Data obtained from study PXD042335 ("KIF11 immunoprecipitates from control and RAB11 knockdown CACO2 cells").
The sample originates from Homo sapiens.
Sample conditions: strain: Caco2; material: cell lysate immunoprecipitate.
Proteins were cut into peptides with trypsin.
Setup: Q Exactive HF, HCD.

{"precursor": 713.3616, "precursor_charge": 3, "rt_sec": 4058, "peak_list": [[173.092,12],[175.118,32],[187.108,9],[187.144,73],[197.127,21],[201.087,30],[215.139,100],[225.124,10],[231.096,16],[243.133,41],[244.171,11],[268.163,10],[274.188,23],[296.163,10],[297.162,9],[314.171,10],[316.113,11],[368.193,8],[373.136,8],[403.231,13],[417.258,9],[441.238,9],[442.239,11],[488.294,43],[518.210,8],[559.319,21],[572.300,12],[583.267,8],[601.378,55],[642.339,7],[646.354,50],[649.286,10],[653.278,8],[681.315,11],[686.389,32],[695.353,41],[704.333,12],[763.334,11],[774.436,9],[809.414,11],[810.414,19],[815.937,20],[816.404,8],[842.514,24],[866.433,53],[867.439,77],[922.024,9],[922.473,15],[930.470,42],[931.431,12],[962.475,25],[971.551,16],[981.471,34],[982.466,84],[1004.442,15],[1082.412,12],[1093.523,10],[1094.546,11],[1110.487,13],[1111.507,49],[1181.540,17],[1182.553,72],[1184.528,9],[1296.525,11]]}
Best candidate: TLNDM(ox)RQEYEQLIAKNR
Estimated confidence: 99%
Modifications: oxidation on M5 | Calculated monoisotopic mass: 2137.0586 Da | Explained intensity: 36% | Bond coverage: 8 of 16 | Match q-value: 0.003 | Observed mass: 2137.063 Da
Peaks accounted for:
y1 175.12
a2 187.14
b2-H2O 197.13
b2 215.14
y3 417.26
y4 488.29
y5 601.38
y7 842.51
y15-CH4SO²⁺ 930.47
y15²⁺ 962.48
y8 971.55
b16²⁺ 982.47
b8 1004.44